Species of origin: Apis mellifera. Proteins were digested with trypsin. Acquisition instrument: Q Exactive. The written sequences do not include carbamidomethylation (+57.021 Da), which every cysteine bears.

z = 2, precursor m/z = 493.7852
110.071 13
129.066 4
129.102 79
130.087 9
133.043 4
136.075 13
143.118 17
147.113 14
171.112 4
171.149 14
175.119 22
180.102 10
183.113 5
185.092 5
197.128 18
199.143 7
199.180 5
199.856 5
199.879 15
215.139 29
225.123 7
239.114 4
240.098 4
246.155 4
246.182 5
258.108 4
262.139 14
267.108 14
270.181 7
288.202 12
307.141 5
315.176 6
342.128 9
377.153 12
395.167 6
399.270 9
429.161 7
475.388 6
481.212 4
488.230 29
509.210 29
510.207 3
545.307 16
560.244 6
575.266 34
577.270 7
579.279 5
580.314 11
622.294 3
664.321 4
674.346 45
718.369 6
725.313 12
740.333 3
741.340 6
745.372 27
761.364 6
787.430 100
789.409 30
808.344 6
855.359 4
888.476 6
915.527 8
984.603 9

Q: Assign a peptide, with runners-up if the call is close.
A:
1. AKLEQEIR	confident, 99%

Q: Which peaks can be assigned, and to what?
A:
- 175.119: y1
- 183.113: b2-NH3
- 288.202: y2
- 545.307: y4
- 674.346: y5
- 787.430: y6
- 915.527: y7

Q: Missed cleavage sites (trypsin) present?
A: Cleavage was missed after K2, for a total of 1.